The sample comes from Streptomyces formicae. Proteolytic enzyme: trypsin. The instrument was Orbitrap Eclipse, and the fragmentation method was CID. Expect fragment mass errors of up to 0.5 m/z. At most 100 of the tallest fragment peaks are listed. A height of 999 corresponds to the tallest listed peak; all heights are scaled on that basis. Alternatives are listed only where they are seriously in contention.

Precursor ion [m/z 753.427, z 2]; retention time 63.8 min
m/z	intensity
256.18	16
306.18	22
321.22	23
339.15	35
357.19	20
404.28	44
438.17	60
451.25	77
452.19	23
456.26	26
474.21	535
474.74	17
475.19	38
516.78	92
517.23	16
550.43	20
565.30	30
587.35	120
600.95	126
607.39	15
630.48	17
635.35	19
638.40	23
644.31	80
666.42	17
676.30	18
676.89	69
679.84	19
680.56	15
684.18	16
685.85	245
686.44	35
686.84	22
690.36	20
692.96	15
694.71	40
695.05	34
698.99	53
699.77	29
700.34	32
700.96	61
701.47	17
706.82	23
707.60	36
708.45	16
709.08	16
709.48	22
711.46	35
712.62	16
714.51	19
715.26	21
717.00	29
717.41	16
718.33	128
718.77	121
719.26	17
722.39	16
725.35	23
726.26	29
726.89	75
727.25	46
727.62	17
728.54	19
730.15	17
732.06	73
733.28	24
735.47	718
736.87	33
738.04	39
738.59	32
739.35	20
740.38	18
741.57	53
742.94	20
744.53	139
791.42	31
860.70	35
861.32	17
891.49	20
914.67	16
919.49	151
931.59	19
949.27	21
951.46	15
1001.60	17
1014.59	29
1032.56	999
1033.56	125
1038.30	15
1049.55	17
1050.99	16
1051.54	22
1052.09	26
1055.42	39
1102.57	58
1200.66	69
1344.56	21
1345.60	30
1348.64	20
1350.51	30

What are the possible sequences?
[+304.2071]-VTGQTQLPASTV 99%

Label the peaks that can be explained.
306.18 y3, 474.21 y5, 587.35 y6, 1102.57 y11, 404.28 b1, 690.36 b4, 791.42 b5, 919.49 b6, 1032.56 b7, 1200.66 b9, 456.26 y5-H2O, 1014.59 b7-H2O, 891.49 a6, 744.53 p-H2O^2, 1033.56 b7+i

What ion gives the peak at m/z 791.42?
m/z 791.42 is identified as b5, representing the first 5 residues (VTGQT), charge 1+.